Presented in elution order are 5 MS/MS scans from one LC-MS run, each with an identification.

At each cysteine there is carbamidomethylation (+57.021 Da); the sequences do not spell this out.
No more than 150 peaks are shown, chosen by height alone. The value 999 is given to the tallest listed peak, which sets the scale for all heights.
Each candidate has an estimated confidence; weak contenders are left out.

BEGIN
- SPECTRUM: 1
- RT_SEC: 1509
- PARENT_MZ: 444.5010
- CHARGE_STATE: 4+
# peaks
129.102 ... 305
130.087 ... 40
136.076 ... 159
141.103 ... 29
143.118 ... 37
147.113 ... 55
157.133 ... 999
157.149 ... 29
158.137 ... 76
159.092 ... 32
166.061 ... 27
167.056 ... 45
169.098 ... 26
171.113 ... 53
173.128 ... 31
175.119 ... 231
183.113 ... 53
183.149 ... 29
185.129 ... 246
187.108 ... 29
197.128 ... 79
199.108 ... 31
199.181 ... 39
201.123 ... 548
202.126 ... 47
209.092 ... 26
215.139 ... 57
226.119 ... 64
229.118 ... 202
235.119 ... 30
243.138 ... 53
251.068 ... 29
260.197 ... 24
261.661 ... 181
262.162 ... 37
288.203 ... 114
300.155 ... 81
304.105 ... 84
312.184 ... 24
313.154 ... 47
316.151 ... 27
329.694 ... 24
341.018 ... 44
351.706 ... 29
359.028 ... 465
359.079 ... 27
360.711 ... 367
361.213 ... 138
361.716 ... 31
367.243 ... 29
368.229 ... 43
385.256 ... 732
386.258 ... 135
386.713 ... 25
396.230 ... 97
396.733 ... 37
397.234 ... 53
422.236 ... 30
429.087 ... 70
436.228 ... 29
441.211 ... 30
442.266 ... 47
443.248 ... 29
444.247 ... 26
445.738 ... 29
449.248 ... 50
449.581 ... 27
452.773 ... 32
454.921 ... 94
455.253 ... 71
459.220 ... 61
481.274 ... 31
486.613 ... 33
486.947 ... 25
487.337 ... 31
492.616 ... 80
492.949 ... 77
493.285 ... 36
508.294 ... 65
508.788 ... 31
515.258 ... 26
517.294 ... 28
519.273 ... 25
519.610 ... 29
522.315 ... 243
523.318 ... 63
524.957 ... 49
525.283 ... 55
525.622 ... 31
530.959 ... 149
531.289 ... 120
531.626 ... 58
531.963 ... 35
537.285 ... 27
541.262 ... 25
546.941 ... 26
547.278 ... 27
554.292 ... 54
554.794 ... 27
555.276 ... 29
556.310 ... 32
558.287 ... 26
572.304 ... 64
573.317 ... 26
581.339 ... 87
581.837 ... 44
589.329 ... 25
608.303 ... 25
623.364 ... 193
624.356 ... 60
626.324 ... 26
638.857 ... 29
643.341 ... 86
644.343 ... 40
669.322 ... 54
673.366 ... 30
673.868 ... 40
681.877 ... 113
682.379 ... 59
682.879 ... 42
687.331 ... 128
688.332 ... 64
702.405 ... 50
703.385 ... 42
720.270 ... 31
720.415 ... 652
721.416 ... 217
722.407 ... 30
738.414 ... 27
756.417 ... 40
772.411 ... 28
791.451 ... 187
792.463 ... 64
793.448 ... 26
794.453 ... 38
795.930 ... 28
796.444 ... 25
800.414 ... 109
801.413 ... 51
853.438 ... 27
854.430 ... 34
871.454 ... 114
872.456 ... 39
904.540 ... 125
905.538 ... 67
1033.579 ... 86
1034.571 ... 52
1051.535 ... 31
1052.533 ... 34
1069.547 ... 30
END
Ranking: {"ALDLSNKELAPTHPIR": "99%"}
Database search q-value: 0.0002
Annotation:
  175.12 y1
  288.20 y2
  385.26 y3
  522.32 y4
  261.66 y4++
  623.36 y5
  312.18 y5++
  720.42 y6
  360.71 y6++
  791.45 y7
  396.23 y7++
  904.54 y8
  452.77 y8++
  1033.58 y9
  517.29 y9++
  581.34 y10++
  681.88 y12++
  454.92 y12+++
  738.41 y13++
  492.62 y13+++
  795.93 y14++
  530.96 y14+++
  185.13 b2
  300.16 b3
  871.45 b8
  436.23 b8++
  367.24 y3-H2O
  368.23 y3-NH3
  702.41 y6-H2O
  703.39 y6-NH3
  351.71 y6-H2O++
  673.37 y12-NH3++
  853.44 b8-H2O
  854.43 b8-NH3
  157.13 a2
  141.10 internal AP-CO
  169.10 internal AP
  171.11 internal PT-CO
  173.13 internal LS-CO
  183.11 internal LS-H2O
  199.11 internal PT
  201.12 internal LS
  229.12 internal LD
  235.12 internal HP
  316.15 internal DLS
  442.27 internal KELA
  449.25 internal THPI
  459.22 internal SNKE
  158.14 a2 13C
  202.13 internal LS 13C
  262.16 y4++ 13C
  361.21 y6++ 13C
  361.72 y6++ 13C2
  386.26 y3 13C
  396.73 y7++ 13C
  455.25 y12+++ 13C
  492.95 y13+++ 13C
  493.29 y13+++ 13C2
  523.32 y4 13C
  531.29 y14+++ 13C
  531.63 y14+++ 13C2
  531.96 y14+++ 13C3
  581.84 y10++ 13C
  673.87 y12-NH3++ 13C
  682.38 y12++ 13C
  682.88 y12++ 13C2
  721.42 y6 13C
  872.46 b8 13C
  905.54 y8 13C

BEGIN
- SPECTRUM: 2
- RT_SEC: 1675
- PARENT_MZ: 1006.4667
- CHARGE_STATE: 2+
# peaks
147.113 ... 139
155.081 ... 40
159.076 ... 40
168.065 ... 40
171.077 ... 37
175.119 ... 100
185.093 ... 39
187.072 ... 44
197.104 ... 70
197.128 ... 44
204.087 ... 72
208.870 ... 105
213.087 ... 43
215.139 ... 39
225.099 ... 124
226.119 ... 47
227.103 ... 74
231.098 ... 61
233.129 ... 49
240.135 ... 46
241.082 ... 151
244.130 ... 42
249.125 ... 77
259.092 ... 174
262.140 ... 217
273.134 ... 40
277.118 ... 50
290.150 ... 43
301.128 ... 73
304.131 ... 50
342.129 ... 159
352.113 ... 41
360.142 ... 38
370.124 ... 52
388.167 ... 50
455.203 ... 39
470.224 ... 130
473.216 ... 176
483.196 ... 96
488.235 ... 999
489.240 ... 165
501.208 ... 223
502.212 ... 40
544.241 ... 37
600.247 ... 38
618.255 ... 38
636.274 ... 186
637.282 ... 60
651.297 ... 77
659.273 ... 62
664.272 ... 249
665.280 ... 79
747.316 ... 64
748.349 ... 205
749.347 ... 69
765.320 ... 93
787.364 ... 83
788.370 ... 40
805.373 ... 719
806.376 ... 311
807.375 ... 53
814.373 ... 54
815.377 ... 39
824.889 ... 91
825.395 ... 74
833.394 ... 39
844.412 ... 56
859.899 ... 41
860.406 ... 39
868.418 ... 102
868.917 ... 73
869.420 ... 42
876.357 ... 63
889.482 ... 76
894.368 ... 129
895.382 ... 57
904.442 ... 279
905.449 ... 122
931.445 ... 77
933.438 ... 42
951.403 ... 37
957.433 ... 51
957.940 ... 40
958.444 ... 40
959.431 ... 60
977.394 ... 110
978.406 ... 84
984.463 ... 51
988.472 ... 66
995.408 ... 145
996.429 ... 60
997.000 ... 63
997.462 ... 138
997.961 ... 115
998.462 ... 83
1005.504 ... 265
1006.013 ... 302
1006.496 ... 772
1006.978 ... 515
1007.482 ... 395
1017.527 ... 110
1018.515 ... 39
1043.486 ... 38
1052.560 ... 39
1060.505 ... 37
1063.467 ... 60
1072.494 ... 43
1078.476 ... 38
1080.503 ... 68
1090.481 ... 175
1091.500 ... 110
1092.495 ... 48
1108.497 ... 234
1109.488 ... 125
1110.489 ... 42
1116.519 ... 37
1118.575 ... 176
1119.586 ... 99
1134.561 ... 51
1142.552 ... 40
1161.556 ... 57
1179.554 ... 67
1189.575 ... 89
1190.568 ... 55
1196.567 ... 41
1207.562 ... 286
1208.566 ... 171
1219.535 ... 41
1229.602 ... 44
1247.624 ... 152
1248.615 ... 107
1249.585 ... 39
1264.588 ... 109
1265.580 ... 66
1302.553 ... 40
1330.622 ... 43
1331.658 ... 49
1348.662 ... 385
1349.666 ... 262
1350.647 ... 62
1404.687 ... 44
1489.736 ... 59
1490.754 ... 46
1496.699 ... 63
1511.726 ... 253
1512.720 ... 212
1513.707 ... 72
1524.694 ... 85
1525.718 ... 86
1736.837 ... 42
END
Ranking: {"FESHYTETLVGPYPEDK": "99%"}
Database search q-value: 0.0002
Annotation:
  147.11 y1
  262.14 y2
  488.24 y4
  651.30 y5
  748.35 y6
  805.37 y7
  904.44 y8
  1017.53 y9
  1118.58 y10
  1247.62 y11
  1348.66 y12
  1511.73 y13
  824.89 y14++
  868.42 y15++
  277.12 b2
  501.21 b4
  664.27 b5
  765.32 b6
  894.37 b7
  995.41 b8
  1108.50 b9
  1207.56 b10
  1264.59 b11
  1524.69 b13
  244.13 y2-H2O
  470.22 y4-H2O
  787.36 y7-H2O
  1229.60 y11-H2O
  859.90 y15-NH3++
  483.20 b4-H2O
  747.32 b6-H2O
  876.36 b7-H2O
  977.39 b8-H2O
  1090.48 b9-H2O
  249.13 a2
  473.22 a4
  636.27 a5
  1080.50 a9
  1496.70 a13
  997.46 p-H2O++
  155.08 internal GP
  197.10 internal SH-CO
  197.13 internal TL-H2O
  213.09 internal TE-H2O
  215.14 internal TL
  225.10 internal SH
  227.10 internal PE
  231.10 internal TE
  273.13 internal HY-CO
  301.13 internal HY
  342.13 internal PED
  489.24 y4 13C
  502.21 b4 13C
  637.28 a5 13C
  665.28 b5 13C
  749.35 y6 13C
  788.37 y7-H2O 13C
  806.38 y7 13C
  807.38 y7 13C2
  825.40 y14++ 13C
  860.41 y15-NH3++ 13C
  868.92 y15++ 13C
  869.42 y15++ 13C2
  905.45 y8 13C
  978.41 b8-H2O 13C
  997.96 p-H2O++ 13C
  998.46 p-H2O++ 13C2
  1119.59 y10 13C
  1208.57 b10 13C
  1349.67 y12 13C
  1512.72 y13 13C

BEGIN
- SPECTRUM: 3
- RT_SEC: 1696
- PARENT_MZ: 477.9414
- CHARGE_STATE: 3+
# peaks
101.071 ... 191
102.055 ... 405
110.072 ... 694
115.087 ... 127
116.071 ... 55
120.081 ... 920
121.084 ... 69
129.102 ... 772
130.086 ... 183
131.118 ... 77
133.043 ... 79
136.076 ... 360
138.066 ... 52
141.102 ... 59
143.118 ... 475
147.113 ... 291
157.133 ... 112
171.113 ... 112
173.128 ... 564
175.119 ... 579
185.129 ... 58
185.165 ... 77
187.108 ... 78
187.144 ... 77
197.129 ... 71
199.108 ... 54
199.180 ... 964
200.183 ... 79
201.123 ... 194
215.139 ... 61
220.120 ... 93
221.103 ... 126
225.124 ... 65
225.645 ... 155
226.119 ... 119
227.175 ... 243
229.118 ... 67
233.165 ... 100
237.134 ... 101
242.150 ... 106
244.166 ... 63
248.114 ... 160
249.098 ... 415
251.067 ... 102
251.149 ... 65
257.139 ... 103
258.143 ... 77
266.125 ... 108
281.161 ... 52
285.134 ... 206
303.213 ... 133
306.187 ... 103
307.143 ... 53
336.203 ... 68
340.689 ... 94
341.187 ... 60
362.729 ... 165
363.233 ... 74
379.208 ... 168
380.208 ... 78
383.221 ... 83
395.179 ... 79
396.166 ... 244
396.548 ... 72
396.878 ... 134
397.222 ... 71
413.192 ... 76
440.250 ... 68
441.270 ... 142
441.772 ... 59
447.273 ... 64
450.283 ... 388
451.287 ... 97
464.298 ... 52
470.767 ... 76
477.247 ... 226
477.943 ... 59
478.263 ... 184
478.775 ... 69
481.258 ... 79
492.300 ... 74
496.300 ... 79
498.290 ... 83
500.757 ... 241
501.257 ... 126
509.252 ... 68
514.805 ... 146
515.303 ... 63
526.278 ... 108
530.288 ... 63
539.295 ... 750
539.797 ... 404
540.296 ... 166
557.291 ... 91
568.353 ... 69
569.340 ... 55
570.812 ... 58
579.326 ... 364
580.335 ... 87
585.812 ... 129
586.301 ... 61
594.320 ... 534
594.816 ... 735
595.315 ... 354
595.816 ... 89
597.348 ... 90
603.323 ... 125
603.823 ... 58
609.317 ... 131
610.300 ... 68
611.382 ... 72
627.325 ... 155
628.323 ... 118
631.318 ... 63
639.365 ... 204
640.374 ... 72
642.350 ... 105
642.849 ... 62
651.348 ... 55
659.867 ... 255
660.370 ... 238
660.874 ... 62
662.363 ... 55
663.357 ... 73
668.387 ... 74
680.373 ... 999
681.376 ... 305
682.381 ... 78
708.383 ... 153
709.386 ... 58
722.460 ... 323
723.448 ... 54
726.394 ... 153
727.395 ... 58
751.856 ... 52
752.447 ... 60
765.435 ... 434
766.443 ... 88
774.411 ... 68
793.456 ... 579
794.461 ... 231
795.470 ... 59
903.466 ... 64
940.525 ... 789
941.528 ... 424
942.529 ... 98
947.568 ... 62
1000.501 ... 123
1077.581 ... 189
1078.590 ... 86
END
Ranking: {"LLQHFITEFKR": "99%"}
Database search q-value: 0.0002
Annotation:
  175.12 y1
  303.21 y2
  450.28 y3
  225.65 y3++
  579.33 y4
  680.37 y5
  340.69 y5++
  793.46 y6
  940.53 y7
  470.77 y7++
  1077.58 y8
  539.30 y8++
  603.32 y9++
  659.87 y10++
  440.25 y10+++
  227.18 b2
  639.37 b5
  752.45 b6
  281.16 y4-H2O++
  662.36 y5-H2O
  530.29 y8-H2O++
  594.32 y9-H2O++
  594.82 y9-NH3++
  651.35 y10-NH3++
  199.18 a2
  477.94 p+++
  187.14 internal IT-CO
  197.13 internal IT-H2O
  215.14 internal IT
  242.15 internal LQ
  257.14 internal HF-CO
  266.13 internal QH
  285.13 internal HF
  379.21 internal LQH
  413.19 internal QHF
  526.28 internal LQHF
  101.07 Imm-Q
  102.06 Imm-E
  110.07 Imm-H
  120.08 Imm-F
  121.08 Imm-F 13C
  200.18 a2 13C
  341.19 y5++ 13C
  380.21 internal LQH 13C
  451.29 y3 13C
  539.80 y8++ 13C
  540.30 y8++ 13C2
  595.32 y9-NH3++ 13C
  595.82 y9-NH3++ 13C2
  603.82 y9++ 13C
  640.37 b5 13C
  660.37 y10++ 13C
  660.87 y10++ 13C2
  681.38 y5 13C
  682.38 y5 13C2
  794.46 y6 13C
  795.47 y6 13C2
  941.53 y7 13C
  942.53 y7 13C2
  1078.59 y8 13C

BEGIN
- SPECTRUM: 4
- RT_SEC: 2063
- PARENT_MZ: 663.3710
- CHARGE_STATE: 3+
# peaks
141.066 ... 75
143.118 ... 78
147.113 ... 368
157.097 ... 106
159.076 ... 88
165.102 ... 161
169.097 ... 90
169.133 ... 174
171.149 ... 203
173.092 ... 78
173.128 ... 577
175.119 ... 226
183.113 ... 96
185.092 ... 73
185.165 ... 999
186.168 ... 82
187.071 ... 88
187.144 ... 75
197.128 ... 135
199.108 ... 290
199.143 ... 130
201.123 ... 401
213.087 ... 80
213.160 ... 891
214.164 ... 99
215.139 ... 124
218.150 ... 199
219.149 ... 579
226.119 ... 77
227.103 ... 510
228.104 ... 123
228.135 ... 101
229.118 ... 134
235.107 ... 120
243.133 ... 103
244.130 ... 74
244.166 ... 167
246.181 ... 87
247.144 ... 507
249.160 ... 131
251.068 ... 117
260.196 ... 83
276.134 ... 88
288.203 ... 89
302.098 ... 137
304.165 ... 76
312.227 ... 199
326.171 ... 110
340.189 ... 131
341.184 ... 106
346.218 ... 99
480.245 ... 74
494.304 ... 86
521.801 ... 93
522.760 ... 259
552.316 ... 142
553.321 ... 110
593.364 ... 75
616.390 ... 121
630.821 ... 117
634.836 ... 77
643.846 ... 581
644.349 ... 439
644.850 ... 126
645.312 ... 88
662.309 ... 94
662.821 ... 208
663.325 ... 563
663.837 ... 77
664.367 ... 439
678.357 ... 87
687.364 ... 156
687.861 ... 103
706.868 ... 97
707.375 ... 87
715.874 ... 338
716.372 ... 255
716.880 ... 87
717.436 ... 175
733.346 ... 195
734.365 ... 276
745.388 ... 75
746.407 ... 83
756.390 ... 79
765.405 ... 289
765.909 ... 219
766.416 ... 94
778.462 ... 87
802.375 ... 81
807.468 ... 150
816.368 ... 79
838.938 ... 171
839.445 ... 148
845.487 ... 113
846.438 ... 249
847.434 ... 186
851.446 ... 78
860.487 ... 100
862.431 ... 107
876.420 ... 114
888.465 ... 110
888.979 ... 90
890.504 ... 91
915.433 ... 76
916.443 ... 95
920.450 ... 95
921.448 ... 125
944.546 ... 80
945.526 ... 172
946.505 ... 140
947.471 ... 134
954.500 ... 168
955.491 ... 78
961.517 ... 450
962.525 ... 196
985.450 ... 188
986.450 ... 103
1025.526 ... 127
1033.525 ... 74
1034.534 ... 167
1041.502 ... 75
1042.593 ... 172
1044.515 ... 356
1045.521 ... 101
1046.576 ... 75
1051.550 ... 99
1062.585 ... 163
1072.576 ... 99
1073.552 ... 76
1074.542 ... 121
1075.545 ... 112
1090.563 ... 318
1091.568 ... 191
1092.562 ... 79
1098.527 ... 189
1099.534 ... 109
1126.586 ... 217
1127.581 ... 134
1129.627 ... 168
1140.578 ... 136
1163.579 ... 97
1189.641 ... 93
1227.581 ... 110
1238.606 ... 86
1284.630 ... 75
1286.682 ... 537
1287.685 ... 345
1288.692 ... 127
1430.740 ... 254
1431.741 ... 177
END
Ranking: {"IVVFVGSPVETDEKELVK": "99%"}
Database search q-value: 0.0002
Annotation:
  147.11 y1
  246.18 y2
  961.52 y8
  1090.56 y9
  1189.64 y10
  1286.68 y11
  643.85 y11++
  687.36 y12++
  1430.74 y13
  715.87 y13++
  765.41 y14++
  838.94 y15++
  888.47 y16++
  213.16 b2
  312.23 b3
  634.84 y11-H2O++
  678.36 y12-H2O++
  706.87 y13-H2O++
  756.39 y14-H2O++
  185.17 a2
  226.12 internal VGS-H2O
  244.13 internal VGS
  304.17 internal FVG
  326.17 internal PVE
  341.18 internal VGSP
  186.17 a2 13C
  214.16 b2 13C
  644.35 y11++ 13C
  644.85 y11++ 13C2
  687.86 y12++ 13C
  707.38 y13-H2O++ 13C
  716.37 y13++ 13C
  716.88 y13++ 13C2
  765.91 y14++ 13C
  766.42 y14++ 13C2
  839.45 y15++ 13C
  962.53 y8 13C
  1091.57 y9 13C
  1092.56 y9 13C2
  1287.69 y11 13C
  1288.69 y11 13C2
  1431.74 y13 13C

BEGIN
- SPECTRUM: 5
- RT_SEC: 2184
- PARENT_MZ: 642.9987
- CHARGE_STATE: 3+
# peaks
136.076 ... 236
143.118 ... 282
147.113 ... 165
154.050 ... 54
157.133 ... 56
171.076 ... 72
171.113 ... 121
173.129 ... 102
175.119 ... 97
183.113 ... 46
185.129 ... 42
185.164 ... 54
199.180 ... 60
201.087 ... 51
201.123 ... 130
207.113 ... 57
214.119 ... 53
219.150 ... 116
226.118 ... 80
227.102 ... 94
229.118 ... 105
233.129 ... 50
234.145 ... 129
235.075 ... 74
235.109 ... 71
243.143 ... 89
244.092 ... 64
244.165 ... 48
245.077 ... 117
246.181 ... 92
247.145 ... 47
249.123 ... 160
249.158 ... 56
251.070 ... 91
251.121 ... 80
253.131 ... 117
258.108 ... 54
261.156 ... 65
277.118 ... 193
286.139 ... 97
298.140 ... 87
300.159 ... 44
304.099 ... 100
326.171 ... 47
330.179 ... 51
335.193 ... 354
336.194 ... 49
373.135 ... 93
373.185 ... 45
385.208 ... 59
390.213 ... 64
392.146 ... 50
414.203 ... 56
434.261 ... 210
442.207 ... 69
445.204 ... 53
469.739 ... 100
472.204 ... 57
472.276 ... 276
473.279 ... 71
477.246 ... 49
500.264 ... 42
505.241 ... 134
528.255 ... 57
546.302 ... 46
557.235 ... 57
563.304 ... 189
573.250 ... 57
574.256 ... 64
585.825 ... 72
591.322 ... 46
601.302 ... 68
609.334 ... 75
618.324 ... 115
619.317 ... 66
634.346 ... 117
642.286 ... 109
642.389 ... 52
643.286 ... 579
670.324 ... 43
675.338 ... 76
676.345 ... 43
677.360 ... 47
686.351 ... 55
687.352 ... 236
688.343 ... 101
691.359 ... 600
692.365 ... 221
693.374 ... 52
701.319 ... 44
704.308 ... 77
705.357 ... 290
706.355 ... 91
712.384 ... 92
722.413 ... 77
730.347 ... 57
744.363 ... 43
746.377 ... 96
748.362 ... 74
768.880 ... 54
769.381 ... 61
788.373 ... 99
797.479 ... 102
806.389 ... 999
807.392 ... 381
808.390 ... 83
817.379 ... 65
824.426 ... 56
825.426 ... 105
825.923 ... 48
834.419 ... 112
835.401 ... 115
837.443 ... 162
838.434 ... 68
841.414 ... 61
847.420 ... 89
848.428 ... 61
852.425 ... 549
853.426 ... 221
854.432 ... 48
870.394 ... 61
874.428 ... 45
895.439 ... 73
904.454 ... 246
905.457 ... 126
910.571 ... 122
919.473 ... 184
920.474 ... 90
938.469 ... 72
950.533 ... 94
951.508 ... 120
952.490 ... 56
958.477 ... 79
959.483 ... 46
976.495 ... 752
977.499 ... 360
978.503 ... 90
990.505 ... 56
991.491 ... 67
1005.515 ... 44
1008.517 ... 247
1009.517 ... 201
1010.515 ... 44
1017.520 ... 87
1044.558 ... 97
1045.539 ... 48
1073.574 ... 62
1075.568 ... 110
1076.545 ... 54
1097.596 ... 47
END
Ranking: {"NKFDISFVGIDGAEVTSK": "99%"}
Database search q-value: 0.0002
Annotation:
  147.11 y1
  234.15 y2
  335.19 y3
  434.26 y4
  563.30 y5
  634.35 y6
  691.36 y7
  806.39 y8
  919.47 y9
  976.50 y10
  1075.57 y11
  243.14 b2
  390.21 b3
  505.24 b4
  618.32 b5
  705.36 b6
  852.43 b7
  1008.52 b9
  847.42 b16++
  788.37 y8-H2O
  958.48 y10-H2O
  226.12 b2-NH3
  373.19 b3-NH3
  601.30 b5-NH3
  687.35 b6-H2O
  834.42 b7-H2O
  835.40 b7-NH3
  990.51 b9-H2O
  991.49 b9-NH3
  477.25 a4
  677.36 a6
  824.43 a7
  143.12 internal GI-CO
  171.11 internal GI
  173.13 internal IS-CO
  183.11 internal IS-H2O
  201.09 internal AE
  201.12 internal IS
  207.11 internal SF-CO
  219.15 internal FV-CO
  229.12 internal DI
  235.11 internal SF
  244.09 internal DGA
  247.15 internal FV
  258.11 internal GAE
  286.14 internal GID
  373.14 internal DGAE
  385.21 internal VGID
  336.19 y3 13C
  692.37 y7 13C
  693.37 y7 13C2
  706.36 b6 13C
  807.39 y8 13C
  808.39 y8 13C2
  853.43 b7 13C
  854.43 b7 13C2
  920.47 y9 13C
  959.48 y10-H2O 13C
  977.50 y10 13C
  978.50 y10 13C2
  1009.52 b9 13C
  1010.52 b9 13C2

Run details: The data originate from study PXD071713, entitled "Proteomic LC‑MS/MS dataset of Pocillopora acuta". Organism: Pocillopora acuta. Pools of 10 larvae extracted with TFA and neutralised with Tris, reduced (TCEP), alkylated (chloroacetamide), trypsin-digested and C18-desalted. NanoLC on CSH C18 with a 45 min gradient, Q Exactive HF, positive ESI, Top20 DDA. The protein sample was treated with trypsin for digestion. MS2 spectra: HCD, acquired on Q Exactive HF.